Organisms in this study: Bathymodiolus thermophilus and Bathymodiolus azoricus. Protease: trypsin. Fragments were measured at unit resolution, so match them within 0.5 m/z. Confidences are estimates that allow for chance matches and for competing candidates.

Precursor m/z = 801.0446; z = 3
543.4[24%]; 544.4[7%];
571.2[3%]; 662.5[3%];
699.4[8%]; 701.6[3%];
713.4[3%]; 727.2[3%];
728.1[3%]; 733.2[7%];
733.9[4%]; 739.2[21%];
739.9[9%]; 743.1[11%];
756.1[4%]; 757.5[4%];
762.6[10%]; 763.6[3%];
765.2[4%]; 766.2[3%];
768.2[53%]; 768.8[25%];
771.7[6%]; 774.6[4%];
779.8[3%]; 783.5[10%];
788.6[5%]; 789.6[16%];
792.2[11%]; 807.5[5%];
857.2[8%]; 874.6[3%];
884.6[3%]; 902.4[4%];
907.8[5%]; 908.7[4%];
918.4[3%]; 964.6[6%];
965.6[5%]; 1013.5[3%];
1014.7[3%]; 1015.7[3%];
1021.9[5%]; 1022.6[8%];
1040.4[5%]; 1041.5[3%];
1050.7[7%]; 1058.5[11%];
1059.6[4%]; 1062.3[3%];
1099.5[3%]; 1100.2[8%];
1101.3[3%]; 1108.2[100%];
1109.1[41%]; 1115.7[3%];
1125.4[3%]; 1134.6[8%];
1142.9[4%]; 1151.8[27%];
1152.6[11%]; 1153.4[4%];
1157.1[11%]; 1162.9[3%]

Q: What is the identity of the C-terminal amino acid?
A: Lysine (K)

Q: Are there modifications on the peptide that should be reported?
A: Negative.

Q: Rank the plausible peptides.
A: VSNGDNTVEYTIDNDKFNIDK
Estimated confidence: 99%
Alternatives: none close

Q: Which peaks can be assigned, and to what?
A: 1108.2: y19^2+, 768.2: y20^3+, 1151.8: y20^2+, 739.2: y19^3+, 857.2: y14^2+

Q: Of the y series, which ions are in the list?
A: y14, y19 and y20.